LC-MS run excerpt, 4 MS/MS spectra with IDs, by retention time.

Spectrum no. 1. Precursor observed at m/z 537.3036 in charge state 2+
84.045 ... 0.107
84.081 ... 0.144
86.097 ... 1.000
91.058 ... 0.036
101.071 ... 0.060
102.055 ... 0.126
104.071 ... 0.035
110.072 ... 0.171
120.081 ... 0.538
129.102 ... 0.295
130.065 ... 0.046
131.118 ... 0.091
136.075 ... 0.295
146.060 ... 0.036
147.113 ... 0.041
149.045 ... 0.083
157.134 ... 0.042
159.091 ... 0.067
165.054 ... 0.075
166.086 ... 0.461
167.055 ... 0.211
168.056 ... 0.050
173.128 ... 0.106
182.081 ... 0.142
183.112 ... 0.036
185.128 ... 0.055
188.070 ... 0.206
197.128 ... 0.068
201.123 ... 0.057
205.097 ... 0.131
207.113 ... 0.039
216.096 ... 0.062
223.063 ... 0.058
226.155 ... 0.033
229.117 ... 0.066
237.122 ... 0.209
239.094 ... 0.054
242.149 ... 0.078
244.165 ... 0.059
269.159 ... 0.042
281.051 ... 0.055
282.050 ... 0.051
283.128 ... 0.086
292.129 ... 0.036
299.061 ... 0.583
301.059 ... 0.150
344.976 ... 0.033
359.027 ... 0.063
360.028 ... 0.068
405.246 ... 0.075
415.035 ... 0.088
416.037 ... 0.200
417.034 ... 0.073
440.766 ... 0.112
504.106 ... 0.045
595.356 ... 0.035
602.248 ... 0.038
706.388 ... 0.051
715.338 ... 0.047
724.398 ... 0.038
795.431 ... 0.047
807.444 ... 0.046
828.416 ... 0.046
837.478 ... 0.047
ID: [Gln->pyro-Glu]-QIKNKEIAF
Confidence: 99%
Modifications: cyclisation to pyroglutamate on the N-terminus | Species: Homo sapiens
Fragment matches:
84.045 ... 0.107 [a1]
84.081 ... 0.144 [K-NH3 immonium]
86.097 ... 1.000 [L/I immonium]
91.058 ... 0.036 [?]
101.071 ... 0.060 [Q immonium]
102.055 ... 0.126 [E immonium]
104.071 ... 0.035 [?]
110.072 ... 0.171 [?]
120.081 ... 0.538 [F immonium]
129.102 ... 0.295 [?]
130.065 ... 0.046 [?]
131.118 ... 0.091 [?]
136.075 ... 0.295 [?]
146.060 ... 0.036 [?]
147.113 ... 0.041 [?]
149.045 ... 0.083 [?]
157.134 ... 0.042 [?]
159.091 ... 0.067 [?]
165.054 ... 0.075 [?]
166.086 ... 0.461 [y1]
167.055 ... 0.211 [?]
168.056 ... 0.050 [?]
173.128 ... 0.106 [?]
182.081 ... 0.142 [?]
183.112 ... 0.036 [?]
185.128 ... 0.055 [?]
188.070 ... 0.206 [?]
197.128 ... 0.068 [a2]
201.123 ... 0.057 [?]
205.097 ... 0.131 [?]
207.113 ... 0.039 [b2-H2O]
216.096 ... 0.062 [?]
223.063 ... 0.058 [?]
226.155 ... 0.033 [?]
229.117 ... 0.066 [?]
237.122 ... 0.209 [y2]
239.094 ... 0.054 [?]
242.149 ... 0.078 [?]
244.165 ... 0.059 [?]
269.159 ... 0.042 [?]
281.051 ... 0.055 [?]
282.050 ... 0.051 [?]
283.128 ... 0.086 [?]
292.129 ... 0.036 [?]
299.061 ... 0.583 [?]
301.059 ... 0.150 [?]
344.976 ... 0.033 [?]
359.027 ... 0.063 [?]
360.028 ... 0.068 [?]
405.246 ... 0.075 [?]
415.035 ... 0.088 [?]
416.037 ... 0.200 [?]
417.034 ... 0.073 [?]
440.766 ... 0.112 [?]
504.106 ... 0.045 [?]
595.356 ... 0.035 [b5]
602.248 ... 0.038 [?]
706.388 ... 0.051 [b6-H2O]
715.338 ... 0.047 [?]
724.398 ... 0.038 [b6]
795.431 ... 0.047 [?]
807.444 ... 0.046 [?]
828.416 ... 0.046 [?]
837.478 ... 0.047 [b7]

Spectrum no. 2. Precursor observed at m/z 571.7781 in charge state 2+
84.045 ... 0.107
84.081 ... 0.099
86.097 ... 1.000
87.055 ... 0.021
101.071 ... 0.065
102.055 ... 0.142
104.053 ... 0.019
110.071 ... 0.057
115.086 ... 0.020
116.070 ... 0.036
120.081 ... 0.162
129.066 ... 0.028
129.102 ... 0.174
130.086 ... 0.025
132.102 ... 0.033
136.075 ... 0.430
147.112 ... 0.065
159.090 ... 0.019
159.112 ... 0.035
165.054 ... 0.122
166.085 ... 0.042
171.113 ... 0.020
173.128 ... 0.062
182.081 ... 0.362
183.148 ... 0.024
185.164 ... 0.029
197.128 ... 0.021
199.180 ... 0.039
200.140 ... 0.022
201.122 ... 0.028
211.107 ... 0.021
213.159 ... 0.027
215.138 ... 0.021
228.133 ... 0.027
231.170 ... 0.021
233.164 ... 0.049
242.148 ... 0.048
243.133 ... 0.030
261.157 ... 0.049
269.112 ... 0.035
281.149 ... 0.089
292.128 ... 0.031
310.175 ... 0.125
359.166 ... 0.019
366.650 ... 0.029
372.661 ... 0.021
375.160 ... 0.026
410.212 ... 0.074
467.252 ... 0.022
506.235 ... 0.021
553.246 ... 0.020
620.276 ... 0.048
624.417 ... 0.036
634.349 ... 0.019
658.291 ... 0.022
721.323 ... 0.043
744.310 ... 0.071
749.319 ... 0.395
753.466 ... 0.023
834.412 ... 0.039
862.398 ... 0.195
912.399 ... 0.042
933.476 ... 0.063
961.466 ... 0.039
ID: RSDFNEIVY
Confidence: 90%
Modifications: none | Species: Homo sapiens
Fragment matches:
84.045 ... 0.107 [E-H2O immonium]
84.081 ... 0.099 [?]
86.097 ... 1.000 [L/I immonium]
87.055 ... 0.021 [N immonium]
101.071 ... 0.065 [?]
102.055 ... 0.142 [E immonium]
104.053 ... 0.019 [?]
110.071 ... 0.057 [?]
115.086 ... 0.020 [?]
116.070 ... 0.036 [?]
120.081 ... 0.162 [F immonium]
129.066 ... 0.028 [?]
129.102 ... 0.174 [?]
130.086 ... 0.025 [?]
132.102 ... 0.033 [?]
136.075 ... 0.430 [Y immonium]
147.112 ... 0.065 [?]
159.090 ... 0.019 [?]
159.112 ... 0.035 [?]
165.054 ... 0.122 [?]
166.085 ... 0.042 [?]
171.113 ... 0.020 [?]
173.128 ... 0.062 [?]
182.081 ... 0.362 [y1]
183.148 ... 0.024 [?]
185.164 ... 0.029 [internal IV-CO]
197.128 ... 0.021 [?]
199.180 ... 0.039 [?]
200.140 ... 0.022 [?]
201.122 ... 0.028 [?]
211.107 ... 0.021 [?]
213.159 ... 0.027 [internal IV]
215.138 ... 0.021 [internal EI-CO]
228.133 ... 0.027 [?]
231.170 ... 0.021 [?]
233.164 ... 0.049 [?]
242.148 ... 0.048 [?]
243.133 ... 0.030 [internal EI]
261.157 ... 0.049 [?]
269.112 ... 0.035 [?]
281.149 ... 0.089 [y2]
292.128 ... 0.031 [?]
310.175 ... 0.125 [?]
359.166 ... 0.019 [b3]
366.650 ... 0.029 [b6-NH3²⁺]
372.661 ... 0.021 [?]
375.160 ... 0.026 [b6²⁺]
410.212 ... 0.074 [?]
467.252 ... 0.022 [?]
506.235 ... 0.021 [b4]
553.246 ... 0.020 [?]
620.276 ... 0.048 [b5]
624.417 ... 0.036 [?]
634.349 ... 0.019 [?]
658.291 ... 0.022 [?]
721.323 ... 0.043 [a6]
744.310 ... 0.071 [?]
749.319 ... 0.395 [b6]
753.466 ... 0.023 [?]
834.412 ... 0.039 [a7]
862.398 ... 0.195 [b7]
912.399 ... 0.042 [?]
933.476 ... 0.063 [a8]
961.466 ... 0.039 [b8]

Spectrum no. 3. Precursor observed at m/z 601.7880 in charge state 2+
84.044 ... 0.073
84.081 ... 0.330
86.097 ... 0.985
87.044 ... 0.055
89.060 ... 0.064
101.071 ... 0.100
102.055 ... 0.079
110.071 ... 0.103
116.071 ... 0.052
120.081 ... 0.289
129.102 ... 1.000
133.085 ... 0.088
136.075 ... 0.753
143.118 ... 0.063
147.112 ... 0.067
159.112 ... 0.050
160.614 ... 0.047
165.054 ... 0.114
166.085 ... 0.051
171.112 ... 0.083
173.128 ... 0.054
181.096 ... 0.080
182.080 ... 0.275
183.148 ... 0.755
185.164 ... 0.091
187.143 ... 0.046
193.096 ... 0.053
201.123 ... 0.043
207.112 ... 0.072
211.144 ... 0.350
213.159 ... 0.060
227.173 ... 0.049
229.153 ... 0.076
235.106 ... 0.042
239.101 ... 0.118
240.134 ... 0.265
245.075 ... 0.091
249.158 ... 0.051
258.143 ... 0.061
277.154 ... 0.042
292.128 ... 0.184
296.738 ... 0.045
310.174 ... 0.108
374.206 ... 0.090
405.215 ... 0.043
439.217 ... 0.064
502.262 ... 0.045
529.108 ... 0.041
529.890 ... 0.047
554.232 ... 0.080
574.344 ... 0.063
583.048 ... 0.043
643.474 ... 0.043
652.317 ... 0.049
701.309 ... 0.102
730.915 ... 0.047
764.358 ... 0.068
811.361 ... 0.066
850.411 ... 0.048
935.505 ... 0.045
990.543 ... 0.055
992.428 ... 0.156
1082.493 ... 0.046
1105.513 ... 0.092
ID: PLYQFDEKY
Confidence: 99%
Modifications: none | Species: Homo sapiens
Fragment matches:
84.044 ... 0.073 [E-H2O immonium]
84.081 ... 0.330 [K-NH3 immonium]
86.097 ... 0.985 [L/I immonium]
87.044 ... 0.055 [?]
89.060 ... 0.064 [?]
101.071 ... 0.100 [Q immonium]
102.055 ... 0.079 [E immonium]
110.071 ... 0.103 [?]
116.071 ... 0.052 [?]
120.081 ... 0.289 [F immonium]
129.102 ... 1.000 [?]
133.085 ... 0.088 [?]
136.075 ... 0.753 [Y immonium]
143.118 ... 0.063 [?]
147.112 ... 0.067 [?]
159.112 ... 0.050 [?]
160.614 ... 0.047 [?]
165.054 ... 0.114 [?]
166.085 ... 0.051 [?]
171.112 ... 0.083 [?]
173.128 ... 0.054 [?]
181.096 ... 0.080 [?]
182.080 ... 0.275 [y1]
183.148 ... 0.755 [a2]
185.164 ... 0.091 [?]
187.143 ... 0.046 [?]
193.096 ... 0.053 [?]
201.123 ... 0.043 [?]
207.112 ... 0.072 [?]
211.144 ... 0.350 [b2]
213.159 ... 0.060 [?]
227.173 ... 0.049 [?]
229.153 ... 0.076 [?]
235.106 ... 0.042 [?]
239.101 ... 0.118 [?]
240.134 ... 0.265 [internal EK-H2O]
245.075 ... 0.091 [internal DE]
249.158 ... 0.051 [internal LY-CO]
258.143 ... 0.061 [internal EK]
277.154 ... 0.042 [internal LY]
292.128 ... 0.184 [internal YQ]
296.738 ... 0.045 [?]
310.174 ... 0.108 [y2]
374.206 ... 0.090 [b3]
405.215 ... 0.043 [internal LYQ]
439.217 ... 0.064 [y3]
502.262 ... 0.045 [b4]
529.108 ... 0.041 [?]
529.890 ... 0.047 [?]
554.232 ... 0.080 [?]
574.344 ... 0.063 [?]
583.048 ... 0.043 [?]
643.474 ... 0.043 [?]
652.317 ... 0.049 [?]
701.309 ... 0.102 [y5]
730.915 ... 0.047 [?]
764.358 ... 0.068 [b6]
811.361 ... 0.066 [y6-H2O]
850.411 ... 0.048 [?]
935.505 ... 0.045 [?]
990.543 ... 0.055 [?]
992.428 ... 0.156 [y7]
1082.493 ... 0.046 [?]
1105.513 ... 0.092 [y8]

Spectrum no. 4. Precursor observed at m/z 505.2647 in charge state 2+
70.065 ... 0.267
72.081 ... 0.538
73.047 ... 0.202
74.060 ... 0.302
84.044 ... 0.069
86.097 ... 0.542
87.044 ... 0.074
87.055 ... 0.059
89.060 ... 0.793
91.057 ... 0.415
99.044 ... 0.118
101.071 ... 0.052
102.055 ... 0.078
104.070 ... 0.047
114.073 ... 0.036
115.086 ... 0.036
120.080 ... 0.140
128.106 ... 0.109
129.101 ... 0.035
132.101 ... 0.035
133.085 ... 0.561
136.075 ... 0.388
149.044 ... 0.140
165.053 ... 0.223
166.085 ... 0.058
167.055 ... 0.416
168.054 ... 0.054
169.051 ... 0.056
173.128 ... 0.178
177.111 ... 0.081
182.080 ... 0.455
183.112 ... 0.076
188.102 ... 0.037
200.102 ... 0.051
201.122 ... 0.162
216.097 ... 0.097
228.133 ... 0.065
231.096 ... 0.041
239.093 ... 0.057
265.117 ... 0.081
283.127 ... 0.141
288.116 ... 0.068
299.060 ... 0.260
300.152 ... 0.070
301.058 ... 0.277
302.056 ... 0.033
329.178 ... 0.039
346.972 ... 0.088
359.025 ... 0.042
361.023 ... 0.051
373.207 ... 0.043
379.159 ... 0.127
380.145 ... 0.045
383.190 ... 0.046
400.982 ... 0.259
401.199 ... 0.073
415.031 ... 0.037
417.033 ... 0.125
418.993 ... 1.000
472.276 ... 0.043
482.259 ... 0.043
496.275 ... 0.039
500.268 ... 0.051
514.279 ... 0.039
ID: VTEGLLNTY
Confidence: 99%
Modifications: none | Species: Homo sapiens
Fragment matches:
70.065 ... 0.267 [?]
72.081 ... 0.538 [V immonium]
73.047 ... 0.202 [?]
74.060 ... 0.302 [T immonium]
84.044 ... 0.069 [E-H2O immonium]
86.097 ... 0.542 [L/I immonium]
87.044 ... 0.074 [?]
87.055 ... 0.059 [N immonium]
89.060 ... 0.793 [?]
91.057 ... 0.415 [?]
99.044 ... 0.118 [?]
101.071 ... 0.052 [?]
102.055 ... 0.078 [E immonium]
104.070 ... 0.047 [?]
114.073 ... 0.036 [?]
115.086 ... 0.036 [?]
120.080 ... 0.140 [?]
128.106 ... 0.109 [?]
129.101 ... 0.035 [?]
132.101 ... 0.035 [?]
133.085 ... 0.561 [?]
136.075 ... 0.388 [Y immonium]
149.044 ... 0.140 [?]
165.053 ... 0.223 [?]
166.085 ... 0.058 [?]
167.055 ... 0.416 [?]
168.054 ... 0.054 [?]
169.051 ... 0.056 [?]
173.128 ... 0.178 [a2]
177.111 ... 0.081 [?]
182.080 ... 0.455 [y1]
183.112 ... 0.076 [b2-H2O]
188.102 ... 0.037 [?]
200.102 ... 0.051 [?]
201.122 ... 0.162 [b2]
216.097 ... 0.097 [?]
228.133 ... 0.065 [?]
231.096 ... 0.041 [?]
239.093 ... 0.057 [?]
265.117 ... 0.081 [y2-H2O]
283.127 ... 0.141 [y2]
288.116 ... 0.068 [internal TEG]
299.060 ... 0.260 [?]
300.152 ... 0.070 [internal EGL]
301.058 ... 0.277 [?]
302.056 ... 0.033 [?]
329.178 ... 0.039 [internal LNT]
346.972 ... 0.088 [?]
359.025 ... 0.042 [?]
361.023 ... 0.051 [?]
373.207 ... 0.043 [?]
379.159 ... 0.127 [y3-H2O]
380.145 ... 0.045 [y3-NH3]
383.190 ... 0.046 [?]
400.982 ... 0.259 [?]
401.199 ... 0.073 [internal TEGL]
415.031 ... 0.037 [?]
417.033 ... 0.125 [?]
418.993 ... 1.000 [?]
472.276 ... 0.043 [a5]
482.259 ... 0.043 [b5-H2O]
496.275 ... 0.039 [parent-H2O²⁺]
500.268 ... 0.051 [b5]
514.279 ... 0.039 [?]

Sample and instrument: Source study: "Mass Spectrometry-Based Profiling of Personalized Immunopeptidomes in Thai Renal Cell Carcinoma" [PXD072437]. Biological source: Homo sapiens. Tissue pulverised and lysed; HLA class I complexes immunopurified with W6/32 antibody on Protein G; peptides eluted in 10% acetic acid; offline RP-HPLC into 11 pooled fractions; nano LC-MS/MS on Q Exactive, label-free. Experimental condition: material: kidney tumour tissue; clinical group: renal cell carcinoma; extract: HLA class I immunopeptides (W6/32 immunoprecipitation); fraction: 3. No enzymatic digestion preceded the measurement of these peptides. Spectra from Q Exactive HF.